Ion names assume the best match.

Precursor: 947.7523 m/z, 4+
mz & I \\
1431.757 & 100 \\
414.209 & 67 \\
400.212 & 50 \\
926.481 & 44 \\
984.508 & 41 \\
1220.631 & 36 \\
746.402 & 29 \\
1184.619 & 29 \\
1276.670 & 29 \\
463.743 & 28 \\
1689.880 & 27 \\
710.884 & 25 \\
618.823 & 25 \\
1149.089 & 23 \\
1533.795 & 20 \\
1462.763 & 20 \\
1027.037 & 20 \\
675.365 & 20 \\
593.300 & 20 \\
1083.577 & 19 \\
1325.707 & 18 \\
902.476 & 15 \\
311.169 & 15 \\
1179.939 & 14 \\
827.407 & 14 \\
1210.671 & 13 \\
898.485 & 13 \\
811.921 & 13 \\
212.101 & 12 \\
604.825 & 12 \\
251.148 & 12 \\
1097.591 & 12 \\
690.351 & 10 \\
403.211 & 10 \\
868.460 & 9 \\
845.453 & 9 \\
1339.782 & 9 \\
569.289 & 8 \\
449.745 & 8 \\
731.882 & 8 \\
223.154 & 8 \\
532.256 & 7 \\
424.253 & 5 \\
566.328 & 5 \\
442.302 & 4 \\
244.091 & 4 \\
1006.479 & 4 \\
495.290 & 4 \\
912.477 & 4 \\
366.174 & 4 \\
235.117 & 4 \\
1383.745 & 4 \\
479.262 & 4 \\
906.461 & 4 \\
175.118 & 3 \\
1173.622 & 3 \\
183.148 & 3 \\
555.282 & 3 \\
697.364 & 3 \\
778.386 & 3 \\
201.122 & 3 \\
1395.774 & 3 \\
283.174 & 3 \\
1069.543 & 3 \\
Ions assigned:
175.118 y1
201.122 int. LS
212.101 int. NP
223.154 a2
235.117 int. PH
251.148 b2
311.169 int. VPN
366.174 b3
403.211 y3
414.209 b7^2
424.253 int. PNVL
463.743 b8^2
479.262 b4
495.290 int. PNVLA
532.256 y4
566.328 int. PNVLAA
569.289 b10^2
593.300 b5
618.823 b11^2
675.365 b12^2
690.351 b6
710.884 b13^2
731.882 y12^2
746.402 b14^2
811.921 b15^2
827.407 b7
845.453 y15^2
868.460 b16^2
898.485 a8
926.481 b8
984.508 y8
1027.037 y18^2
1069.543 b20-18^2
1083.577 y19^2
1097.591 y9
1149.089 y20^2
1179.939 y32^3
1184.619 y21^2
1210.671 y10
1276.670 y23^2
1325.707 y11
1431.757 y26^2
1462.763 y12
1533.795 y13
1689.880 y15
Putative peptide: HLDLNPHVPNVLAAMLSYIGVAHDILPLLEEPMR
Confidence: very high, 99%
PTMs: none | Calculated mass: 3786.9953 Da | Precursor mass error: -4.0 ppm | Matched intensity: 82% | Bonds covered: 24 of 33 | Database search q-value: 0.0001 | Precursor neutral mass: 3786.980 Da | Order not fixed by the main ion series: H1-L2, P9-N10, S17-I19, G20-V21, P27-E30, P32-M33

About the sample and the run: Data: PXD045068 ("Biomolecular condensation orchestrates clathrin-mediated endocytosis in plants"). The sample under study is from Arabidopsis thaliana. The study asks how the disordered TPLATE complex subunits AtEH1 and AtEH2 drive biomolecular condensation during clathrin-mediated endocytosis in plants. Proximity labelling with AtEH1 fused to TurboID in Arabidopsis cell suspension cultures identified proximal proteins, compared against a large set of TurboID experiments with unrelated baits. PSB-D Arabidopsis cell suspension cultures expressing AtEH1-linker-TurboID; biotinylated proteins streptavidin-enriched and digested; LC-MS/MS on Q Exactive; Mascot search; enrichment scored against unrelated-bait TurboID datasets. Sample details: strain: PSB-D; material: cell suspension culture. Proteins were digested with trypsin. Instrument = Q Exactive.